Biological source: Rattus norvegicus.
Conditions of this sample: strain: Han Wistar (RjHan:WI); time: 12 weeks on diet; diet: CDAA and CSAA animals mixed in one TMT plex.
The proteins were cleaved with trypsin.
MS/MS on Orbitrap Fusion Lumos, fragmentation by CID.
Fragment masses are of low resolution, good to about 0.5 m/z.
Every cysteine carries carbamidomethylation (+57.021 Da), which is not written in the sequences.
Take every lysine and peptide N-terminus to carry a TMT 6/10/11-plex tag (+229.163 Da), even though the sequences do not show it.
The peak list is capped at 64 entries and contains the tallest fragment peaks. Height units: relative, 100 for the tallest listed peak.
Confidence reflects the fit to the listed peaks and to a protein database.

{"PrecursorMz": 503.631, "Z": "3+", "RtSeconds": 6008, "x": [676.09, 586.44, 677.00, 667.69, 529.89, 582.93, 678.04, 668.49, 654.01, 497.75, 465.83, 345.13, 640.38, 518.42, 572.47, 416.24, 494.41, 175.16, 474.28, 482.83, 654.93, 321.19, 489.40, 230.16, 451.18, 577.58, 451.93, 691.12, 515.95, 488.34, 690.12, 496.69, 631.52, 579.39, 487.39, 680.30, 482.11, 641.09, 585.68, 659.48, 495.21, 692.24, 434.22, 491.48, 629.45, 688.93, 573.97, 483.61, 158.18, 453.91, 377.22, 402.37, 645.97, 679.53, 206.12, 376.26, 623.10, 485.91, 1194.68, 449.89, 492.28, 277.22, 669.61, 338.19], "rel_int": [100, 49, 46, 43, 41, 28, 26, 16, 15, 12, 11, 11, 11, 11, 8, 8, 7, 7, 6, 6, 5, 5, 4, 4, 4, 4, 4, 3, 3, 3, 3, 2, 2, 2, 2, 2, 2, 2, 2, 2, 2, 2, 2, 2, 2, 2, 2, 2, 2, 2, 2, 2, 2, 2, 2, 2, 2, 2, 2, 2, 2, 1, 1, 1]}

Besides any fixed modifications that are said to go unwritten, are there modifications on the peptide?
The answer is no.

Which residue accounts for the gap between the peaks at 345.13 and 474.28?
A difference of 129.15 is observed; it matches glutamate (E), residue mass 129.04.

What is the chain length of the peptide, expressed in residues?
Number of residues: 8.

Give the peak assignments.
175.16 -> y1, 451.18 -> y3, 579.39 -> y4, 518.42 -> y6^2, 582.93 -> y7^2, 345.13 -> b1, 474.28 -> b2, 416.24 -> b3^2, 465.83 -> b4^2, 529.89 -> b5^2, 586.44 -> b6^2, 667.69 -> b7^2, 321.19 -> y2-NH3, 434.22 -> y3-NH3, 497.75 -> p-H2O^3

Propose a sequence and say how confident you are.
DEKVQLYR (very high)

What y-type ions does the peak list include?
y1, y3, y4, y6 and y7.

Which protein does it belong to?
Cytochrome c oxidase subunit 4 isoform 1, mitochondrial (Cox4i1, P10888), residues 76 to 83.

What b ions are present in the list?
b1, b2, b3, b4, b5, b6 and b7.

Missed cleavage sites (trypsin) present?
Yes, 1; the enzyme did not cut after K3.